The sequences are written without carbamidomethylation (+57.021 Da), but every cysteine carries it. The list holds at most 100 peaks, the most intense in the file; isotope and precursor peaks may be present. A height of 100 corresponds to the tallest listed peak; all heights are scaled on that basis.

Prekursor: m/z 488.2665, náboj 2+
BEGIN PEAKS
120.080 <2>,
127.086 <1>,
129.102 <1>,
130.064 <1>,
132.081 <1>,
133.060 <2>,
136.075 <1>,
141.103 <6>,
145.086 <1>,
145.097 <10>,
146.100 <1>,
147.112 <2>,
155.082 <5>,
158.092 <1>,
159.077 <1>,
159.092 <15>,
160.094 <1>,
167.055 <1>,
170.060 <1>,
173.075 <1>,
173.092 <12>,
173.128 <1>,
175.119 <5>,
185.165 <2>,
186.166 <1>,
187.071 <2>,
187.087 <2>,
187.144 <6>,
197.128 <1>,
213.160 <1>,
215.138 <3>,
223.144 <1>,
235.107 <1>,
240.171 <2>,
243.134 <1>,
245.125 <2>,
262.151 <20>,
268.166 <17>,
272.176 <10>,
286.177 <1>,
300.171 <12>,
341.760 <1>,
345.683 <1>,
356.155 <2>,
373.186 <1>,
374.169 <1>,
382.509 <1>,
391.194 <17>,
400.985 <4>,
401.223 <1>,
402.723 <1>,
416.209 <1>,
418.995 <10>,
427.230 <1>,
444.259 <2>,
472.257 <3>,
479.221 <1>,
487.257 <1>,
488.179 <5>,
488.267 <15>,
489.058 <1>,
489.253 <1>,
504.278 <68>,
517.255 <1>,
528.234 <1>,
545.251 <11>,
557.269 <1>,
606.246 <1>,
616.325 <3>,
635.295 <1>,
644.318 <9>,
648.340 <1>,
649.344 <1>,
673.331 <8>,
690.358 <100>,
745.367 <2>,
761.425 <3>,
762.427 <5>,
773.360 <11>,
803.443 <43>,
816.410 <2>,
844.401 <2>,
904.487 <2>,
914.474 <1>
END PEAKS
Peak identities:
690.358  y5
504.278  y4
803.443  y6
262.151  y2
391.194  y3
268.166  b3-H2O
159.092  W immonium
488.267  p++
300.171  internal LW
173.092  b2
272.176  internal LW-CO
145.097  a2
673.331  y5-NH3
187.144  internal TL-CO
175.119  y1
155.082  b2-H2O
215.138  internal TL
472.257  b4
245.125  y2-NH3
904.487  y7
444.259  a4
374.169  y3-NH3
197.128  internal TL-H2O
160.094  W immonium isotope
286.177  b3
345.683  y5++
373.186  y3-H2O
243.134  internal IE
158.092  y1-NH3
146.100  a2 isotope
Putative IDs:
* ATLWIESR, probability 0.99
PTMs: none
Chemical formula: C44H70N12O13
Theoretical neutral mass: 974.5185 Da
Matched intensity: 77%
Cleavages seen: 7 of 7
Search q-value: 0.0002
Precursor neutral mass: 974.518 Da
Order not shown by the fragments: none

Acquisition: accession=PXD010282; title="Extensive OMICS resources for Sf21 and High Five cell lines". The study covers Spodoptera frugiperda and Trichoplusia ni. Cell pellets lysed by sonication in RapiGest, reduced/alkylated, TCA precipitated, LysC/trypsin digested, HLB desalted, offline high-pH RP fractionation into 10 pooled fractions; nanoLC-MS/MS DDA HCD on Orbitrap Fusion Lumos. Experimental condition: strain: High Five; material: cells; extract: tryptic peptides, high pH reversed-phase prefractionated; method: MaxQuant Andromeda peak list, HCD FTMS. Peptides were produced with trypsin as the protease. The software merged each recognised isotope cluster into one peak at charge 1.